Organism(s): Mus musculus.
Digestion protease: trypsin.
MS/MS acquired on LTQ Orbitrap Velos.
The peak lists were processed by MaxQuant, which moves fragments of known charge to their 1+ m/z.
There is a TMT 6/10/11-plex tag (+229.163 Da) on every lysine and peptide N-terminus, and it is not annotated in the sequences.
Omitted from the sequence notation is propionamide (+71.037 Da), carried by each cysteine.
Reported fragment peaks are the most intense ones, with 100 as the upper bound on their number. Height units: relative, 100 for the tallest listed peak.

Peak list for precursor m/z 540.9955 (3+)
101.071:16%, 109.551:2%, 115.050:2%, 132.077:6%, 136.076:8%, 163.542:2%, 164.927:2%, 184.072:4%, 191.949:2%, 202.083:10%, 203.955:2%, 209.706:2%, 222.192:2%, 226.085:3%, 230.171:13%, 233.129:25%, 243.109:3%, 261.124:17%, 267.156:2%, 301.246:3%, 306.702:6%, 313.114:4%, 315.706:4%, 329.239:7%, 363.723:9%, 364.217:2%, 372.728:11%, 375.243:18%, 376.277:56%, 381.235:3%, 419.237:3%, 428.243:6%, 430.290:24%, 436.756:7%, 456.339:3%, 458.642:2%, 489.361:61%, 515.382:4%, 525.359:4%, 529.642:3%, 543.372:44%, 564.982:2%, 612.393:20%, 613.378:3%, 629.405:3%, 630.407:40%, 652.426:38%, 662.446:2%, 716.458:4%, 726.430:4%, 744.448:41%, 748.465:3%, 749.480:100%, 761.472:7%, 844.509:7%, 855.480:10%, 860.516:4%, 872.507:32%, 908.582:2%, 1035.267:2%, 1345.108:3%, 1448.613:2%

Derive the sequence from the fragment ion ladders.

The precursor at m/z 540.9955 with charge 3+ has a neutral mass of 1619.965 Da.

From the C-terminus, the y series, with water plus one proton (19.018) as its origin:
y1 376.277: +357.259 = K(+229.16)
y2 489.361: +113.084 = L/I
y3 652.426: +163.065 = Y
y4 749.480: +97.054 = P
From: last y ion; to: whole peptide (MH+); difference: 871.49 = an unresolved gap

Series: b; read from: N-terminus; start: a proton (1.007):
b1 329.239: +328.232 = V with the terminal +229.16
b2 430.290: +101.051 = T
b3 543.372: +113.082 = L/I
b4 630.407: +87.035 = S
b5 744.448: +114.041 = N
b6 872.507: +128.059 = Q

Peptide match VTLSNQPYIK; calc. mass 1619.965 Da. The mass differences alone cannot distinguish L from I.

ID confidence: 0.99
Interpreted peaks:
y(1) 376.277
y(2) 489.361
y(3) 652.426
y(4) 749.480
y(4)++ 375.243
b(1) 329.239
b(2) 430.290
b(3) 543.372
b(4) 630.407
b(5) 744.448
b(6) 872.507
y(5)-NH3 860.516
b(3)-H2O 525.359
b(4)-H2O 612.393
b(6)-NH3 855.480
a(1) 301.246
a(3) 515.382
a(5) 716.458
a(6) 844.509
SN-H2O internal 184.072
SN internal 202.083
PY-CO internal 233.129
NQ internal 243.109
PY internal 261.124
imm(Q) 101.071
imm(Y) 136.076
cleaved tag 230.171